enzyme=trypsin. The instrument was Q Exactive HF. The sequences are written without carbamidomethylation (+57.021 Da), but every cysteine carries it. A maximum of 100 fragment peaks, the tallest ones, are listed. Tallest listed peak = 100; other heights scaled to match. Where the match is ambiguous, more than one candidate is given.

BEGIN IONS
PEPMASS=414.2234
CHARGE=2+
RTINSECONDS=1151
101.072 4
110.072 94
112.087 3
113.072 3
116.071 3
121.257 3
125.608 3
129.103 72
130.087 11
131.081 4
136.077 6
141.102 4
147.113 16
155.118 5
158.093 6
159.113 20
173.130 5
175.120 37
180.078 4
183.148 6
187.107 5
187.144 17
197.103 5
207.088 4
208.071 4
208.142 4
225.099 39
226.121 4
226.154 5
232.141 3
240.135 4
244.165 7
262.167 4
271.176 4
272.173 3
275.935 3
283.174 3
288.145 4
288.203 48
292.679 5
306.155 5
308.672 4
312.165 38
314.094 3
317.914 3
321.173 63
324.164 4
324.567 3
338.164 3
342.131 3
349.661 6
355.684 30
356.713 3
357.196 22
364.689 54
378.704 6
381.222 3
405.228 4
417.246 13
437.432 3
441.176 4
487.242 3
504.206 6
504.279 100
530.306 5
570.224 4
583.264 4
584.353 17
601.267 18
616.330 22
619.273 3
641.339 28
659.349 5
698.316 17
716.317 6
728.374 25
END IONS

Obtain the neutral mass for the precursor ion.
A neutral mass of 826.432 Da follows from (m/z − 1.00728) × 2.

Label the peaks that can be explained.
y1: 175.120
y2: 288.203
y3: 417.246
y4: 504.279
y5: 641.339
y5^2+: 321.173
y6: 728.374
y6^2+: 364.689
b2: 187.107
b3: 324.164
y1-NH3: 158.093
y2-NH3: 271.176
y5-H2O^2+: 312.165
y6-H2O^2+: 355.684
b3-H2O: 306.155
a2: 159.113
int(SH-CO): 197.103
int(SH-H2O): 207.088
int(SH): 225.099
int(SHSE): 441.176
imm(H): 110.072
imm(R-NH3): 112.087

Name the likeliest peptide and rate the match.
  VSHSELR (prob. 0.99)

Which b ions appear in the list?
b2 and b3.

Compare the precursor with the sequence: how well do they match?
The calculated m/z comes out at 414.2221, for an error of +3.1 ppm.